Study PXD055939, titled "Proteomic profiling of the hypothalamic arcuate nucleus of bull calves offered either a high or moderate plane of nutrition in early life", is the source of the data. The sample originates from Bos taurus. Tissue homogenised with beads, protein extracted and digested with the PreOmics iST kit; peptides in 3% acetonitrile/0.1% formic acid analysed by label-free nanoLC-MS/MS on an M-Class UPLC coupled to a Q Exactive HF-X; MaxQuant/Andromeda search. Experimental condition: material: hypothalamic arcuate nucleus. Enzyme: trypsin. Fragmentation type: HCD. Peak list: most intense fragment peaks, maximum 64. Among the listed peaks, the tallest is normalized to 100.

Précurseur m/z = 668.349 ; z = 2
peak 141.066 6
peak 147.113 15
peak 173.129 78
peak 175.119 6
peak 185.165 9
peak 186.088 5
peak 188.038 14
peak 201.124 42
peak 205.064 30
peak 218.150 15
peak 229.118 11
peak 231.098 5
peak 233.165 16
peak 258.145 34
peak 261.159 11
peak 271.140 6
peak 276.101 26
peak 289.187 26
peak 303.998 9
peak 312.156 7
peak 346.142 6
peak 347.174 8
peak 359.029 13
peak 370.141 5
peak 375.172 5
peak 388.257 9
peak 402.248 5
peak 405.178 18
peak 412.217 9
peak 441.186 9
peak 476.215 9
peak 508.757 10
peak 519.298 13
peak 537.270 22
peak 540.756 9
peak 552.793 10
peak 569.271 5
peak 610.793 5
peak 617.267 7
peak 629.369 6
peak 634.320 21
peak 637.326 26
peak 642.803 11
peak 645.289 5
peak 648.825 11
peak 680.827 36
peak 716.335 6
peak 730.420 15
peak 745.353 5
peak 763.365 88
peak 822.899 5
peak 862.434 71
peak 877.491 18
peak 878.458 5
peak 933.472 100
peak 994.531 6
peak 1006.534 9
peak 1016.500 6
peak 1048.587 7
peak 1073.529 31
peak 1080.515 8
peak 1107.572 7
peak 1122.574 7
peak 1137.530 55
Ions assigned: y1 +R = 175.119, y3 +VQ = 402.248, y5 +QV = 629.369, y6 +T = 730.420, y7 +F = 877.491, y8 +E = 1006.534, y9 +T = 1107.572, b2 +DL = 229.118, b3-H2O = 312.156, b9-NH3 = 1016.500, a2 = 201.124
Peptide matches:
  DLTEFTQVVQR (prob. 90%)
Formula: C58H94N16O20 | Theoretical neutral mass: 1334.6830 Da | Protein: BSD domain-containing protein 1 (BSDC1, Q3SX22) | Residues: 66-76 | Observed mass: 1334.683 Da
Probably mixed in: SLGM(ox)AVEDMVAAK, charge 2, m/z 669.33; its peaks: y1 = 147.113, y2 = 218.150, b3 = 258.145, y3 = 289.187, y4 = 388.257, b4 = 405.178, b5 = 476.215, y5 = 519.298, y6 = 634.320, y7 = 763.365, y8 = 862.434, y9 = 933.472, y11 = 1137.530